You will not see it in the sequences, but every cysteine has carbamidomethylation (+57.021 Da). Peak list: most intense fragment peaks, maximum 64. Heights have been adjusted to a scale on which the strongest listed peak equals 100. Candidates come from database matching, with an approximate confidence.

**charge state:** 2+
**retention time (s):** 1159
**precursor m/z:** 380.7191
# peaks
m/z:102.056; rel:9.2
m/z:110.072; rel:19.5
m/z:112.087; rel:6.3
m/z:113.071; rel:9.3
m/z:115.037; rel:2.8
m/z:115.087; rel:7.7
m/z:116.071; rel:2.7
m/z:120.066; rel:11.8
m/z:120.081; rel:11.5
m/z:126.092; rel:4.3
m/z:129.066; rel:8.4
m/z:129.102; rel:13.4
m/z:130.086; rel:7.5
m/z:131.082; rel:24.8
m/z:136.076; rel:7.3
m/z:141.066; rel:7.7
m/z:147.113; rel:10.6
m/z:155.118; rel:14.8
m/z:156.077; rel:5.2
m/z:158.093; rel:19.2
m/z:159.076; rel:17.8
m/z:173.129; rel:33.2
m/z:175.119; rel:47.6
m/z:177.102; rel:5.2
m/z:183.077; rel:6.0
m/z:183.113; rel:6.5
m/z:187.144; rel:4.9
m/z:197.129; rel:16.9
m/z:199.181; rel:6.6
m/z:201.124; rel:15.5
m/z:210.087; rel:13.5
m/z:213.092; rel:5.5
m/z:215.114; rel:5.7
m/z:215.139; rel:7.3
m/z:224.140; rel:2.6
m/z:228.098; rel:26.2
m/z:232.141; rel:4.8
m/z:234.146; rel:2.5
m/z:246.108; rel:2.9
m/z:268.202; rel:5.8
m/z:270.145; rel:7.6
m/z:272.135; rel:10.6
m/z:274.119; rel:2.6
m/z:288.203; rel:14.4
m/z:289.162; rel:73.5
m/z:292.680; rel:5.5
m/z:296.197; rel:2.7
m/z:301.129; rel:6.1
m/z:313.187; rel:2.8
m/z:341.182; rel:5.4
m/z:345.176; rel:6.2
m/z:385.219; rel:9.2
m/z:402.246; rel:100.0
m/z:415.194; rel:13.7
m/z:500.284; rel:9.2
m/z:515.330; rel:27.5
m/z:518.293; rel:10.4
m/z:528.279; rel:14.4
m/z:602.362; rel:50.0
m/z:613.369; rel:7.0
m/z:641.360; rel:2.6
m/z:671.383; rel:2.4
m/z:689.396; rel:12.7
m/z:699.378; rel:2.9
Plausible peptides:
- ASSLLGGR - 0.99
Monoisotopic mass: 759.4239 Da; Error: -0.3 ppm; Share of listed intensity explained: 61%; Cleavages seen: 7 of 7; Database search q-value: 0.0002; Source protein: Collagen alpha-1(XVIII) chain (COL18A1, P39060); Position in protein: 1720-1727; Organism: Homo sapiens; Neutral mass: 759.424 Da; Peptide ends: one end was not made by the enzyme; Residues whose order the peaks leave open: none
Marked peaks:
  175.12 y1
  232.14 y2
  289.16 y3
  402.25 y4
  515.33 y5
  602.36 y6
  689.40 y7
  159.08 b2
  246.11 b3
  158.09 y1-NH3
  215.11 y2-NH3
  272.14 y3-NH3
  385.22 y4-NH3
  292.68 y6-H2O++
  671.38 y7-H2O
  141.07 b2-H2O
  228.10 b3-H2O
  341.18 b4-H2O
  131.08 a2
  173.13 SL-CO internal
  183.11 SL-H2O internal
  201.12 SL internal
  112.09 imm R-NH3

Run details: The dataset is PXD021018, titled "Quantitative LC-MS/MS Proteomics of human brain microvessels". This sample is of Homo sapiens origin. Sample details: material: brain microvessels; extract: tryptic peptides (FASP). The protease here was trypsin. Tandem mass spectra were obtained on Q Exactive HF by means of HCD fragmentation.